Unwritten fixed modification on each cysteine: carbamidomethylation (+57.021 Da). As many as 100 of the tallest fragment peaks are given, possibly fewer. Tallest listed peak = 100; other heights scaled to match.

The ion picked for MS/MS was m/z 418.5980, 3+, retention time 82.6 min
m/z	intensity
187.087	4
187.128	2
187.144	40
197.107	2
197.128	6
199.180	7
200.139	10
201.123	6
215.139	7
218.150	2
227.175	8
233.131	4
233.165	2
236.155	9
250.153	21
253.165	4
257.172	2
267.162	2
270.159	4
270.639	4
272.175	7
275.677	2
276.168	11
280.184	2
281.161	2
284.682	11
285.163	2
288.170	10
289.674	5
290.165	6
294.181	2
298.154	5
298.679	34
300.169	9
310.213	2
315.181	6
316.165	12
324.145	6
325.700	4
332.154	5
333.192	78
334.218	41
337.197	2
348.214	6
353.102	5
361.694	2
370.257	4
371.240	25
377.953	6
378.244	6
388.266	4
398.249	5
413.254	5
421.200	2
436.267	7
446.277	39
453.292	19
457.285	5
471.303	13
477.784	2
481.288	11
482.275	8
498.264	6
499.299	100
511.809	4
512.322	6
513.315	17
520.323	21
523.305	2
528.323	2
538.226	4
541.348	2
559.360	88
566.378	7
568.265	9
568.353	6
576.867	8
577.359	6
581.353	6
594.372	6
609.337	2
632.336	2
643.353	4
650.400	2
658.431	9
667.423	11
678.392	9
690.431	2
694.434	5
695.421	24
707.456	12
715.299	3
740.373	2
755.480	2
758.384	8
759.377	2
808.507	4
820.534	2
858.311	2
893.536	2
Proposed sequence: TLRQPVILWK - confident
Modifications: none
Theoretical neutral mass: 1252.7656 Da
Error: +5.3 ppm
Matched intensity: 66%
Backbone bonds with an ion: 8 of 9
Protein match: General transcription factor 3C polypeptide 4 (GTF3C4, Q9UKN8)
Fragment annotation: a(2) = 187.144 | b(2)-H2O = 197.128 | int(IL-CO) = 199.180 | b(2) = 215.139 | int(IL) = 227.175 | b(4)++ = 250.153 | int(LW-CO) = 272.175 | y(4)++ = 280.184 | b(5)-H2O++ = 289.674 | b(5)-NH3++ = 290.165 | b(5)++ = 298.679 | int(LW) = 300.169 | int(PVI) = 310.213 | y(2)-H2O = 315.181 | y(2)-NH3 = 316.165 | y(2) = 333.192 | b(6)++ = 348.214 | b(3) = 371.240 | y(6)++ = 378.244 | int(LRQ) = 398.249 | int(ILW) = 413.254 | y(3) = 446.277 | a(4) = 471.303 | b(4)-H2O = 481.288 | b(4)-NH3 = 482.275 | b(4) = 499.299 | y(8)-NH3++ = 511.809 | int(VILW) = 512.322 | y(8)++ = 520.323 | y(4)-H2O = 541.348 | y(4) = 559.360 | y(9)-NH3++ = 568.353 | y(9)++ = 576.867 | y(5) = 658.431 | a(6) = 667.423 | b(6)-NH3 = 678.392 | b(6) = 695.421 | y(6) = 755.480 | b(7) = 808.507

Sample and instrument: The sample originates from Homo sapiens. Recorded for this sample: run type: fraction series; material: cell lysate tryptic digest; method: 2D SCX-RP UHPLC-MS/MS, long gradients; fraction: SCX 500 mM salt step. Fragmentation was carried out by HCD.